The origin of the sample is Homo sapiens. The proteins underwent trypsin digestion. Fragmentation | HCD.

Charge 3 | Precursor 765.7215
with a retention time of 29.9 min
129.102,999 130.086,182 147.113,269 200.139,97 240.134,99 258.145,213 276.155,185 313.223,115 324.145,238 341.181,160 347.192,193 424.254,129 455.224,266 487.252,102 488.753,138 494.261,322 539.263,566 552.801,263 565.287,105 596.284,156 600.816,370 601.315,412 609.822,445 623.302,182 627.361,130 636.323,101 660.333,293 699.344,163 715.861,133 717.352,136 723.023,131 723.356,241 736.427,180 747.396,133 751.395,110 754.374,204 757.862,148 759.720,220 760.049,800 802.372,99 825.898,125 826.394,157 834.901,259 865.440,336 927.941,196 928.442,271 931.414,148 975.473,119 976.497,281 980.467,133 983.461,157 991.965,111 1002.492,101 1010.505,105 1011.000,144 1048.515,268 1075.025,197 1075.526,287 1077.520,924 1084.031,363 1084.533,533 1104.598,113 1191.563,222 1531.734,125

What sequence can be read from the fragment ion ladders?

Precursor record: m/z 765.7215 | charge 3+ | neutral mass 2294.143 Da.

y series, reading in from the C-terminus, initial value water plus a proton (19.018):
y1 147.113: +128.095 = K
y2 276.155: +129.042 = E
y3 347.192: +71.037 = A
y4 494.261: +147.069 = F
y5 623.302: +129.041 = E
y6 751.395: +128.093 = K
y7 865.440: +114.045 = N
y8 980.467: +115.027 = D
y9 1077.520: +97.053 = P
y10 1191.563: +114.043 = N
y? 1531.734: +340.171 = a gap (residues unknown)
Difference between MH+ and the last y ion: 763.42 = a gap (residues unknown)

We read the b series from the N-terminus, starting from a proton (1.007):
b2 200.139: +199.132 = a gap that fits A + K (order open)
b3 313.223: +113.084 = L/I
b5 627.361: +314.138 = a gap that fits Q + W (order open)
b? 976.497: +349.136 = a gap that fits W + Y (order open)
b? 1104.598: +128.101 = K

From b 627.361, y 1531.734 and the neutral mass: 137.06 = H
From b 976.497, y 1531.734 and the neutral mass: 212.07 = a gap that fits D + P (order open)

Sequence with mass gaps: [gap 199.132]L[gap 314.138]H[gap 212.07]KNPDNKEFAEK. L is written for L/I.

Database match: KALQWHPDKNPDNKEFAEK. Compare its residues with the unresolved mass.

- KA: calculated 199.132, observed 199.132
- QW: calculated 314.138, observed 314.138
- PD: calculated 212.080, observed 212.07
Total: 2294.144 Da calculated, 2294.143 Da from the precursor.

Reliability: 0.99
Labelled peaks:
* 129.102 = y1-H2O
* 130.086 = y1-NH3
* 147.113 = y1
* 200.139 = b2
* 258.145 = y2-H2O
* 276.155 = y2
* 313.223 = b3
* 324.145 = int WH
* 341.181 = int PDK
* 347.192 = y3
* 424.254 = b4-NH3
* 455.224 = int PDKN
* 488.753 = b8^2
* 494.261 = y4
* 539.263 = y9^2
* 552.801 = b9^2
* 565.287 = int LQWH
* 596.284 = y10^2
* 600.816 = b10-H2O^2
* 601.315 = b10-H2O^2+i
* 609.822 = b10^2
* 623.302 = y5
* 627.361 = b5
* 660.333 = y11^2
* 699.344 = y17^3
* 715.861 = b12^2
* 723.023 = y18^3
* 723.356 = y18^3+i
* 747.396 = b6-NH3
* 751.395 = y6
* 757.862 = y13-NH3^2
* 759.720 = precursor-H2O^3
* 760.049 = precursor-NH3^3
* 825.898 = y14-H2O^2
* 826.394 = y14-NH3^2
* 834.901 = y14^2
* 865.440 = y7
* 927.941 = y15^2
* 928.442 = y15^2+i
* 976.497 = b8
* 980.467 = y8
* 983.461 = y16-NH3^2
* 991.965 = y16^2
* 1010.505 = b17^2
* 1011.000 = b17^2+i
* 1048.515 = y17^2
* 1075.025 = b18^2
* 1075.526 = y18-NH3^2
* 1077.520 = y9
* 1084.031 = y18^2
* 1084.533 = y18^2+i
* 1104.598 = b9
* 1191.563 = y10
* 1531.734 = y13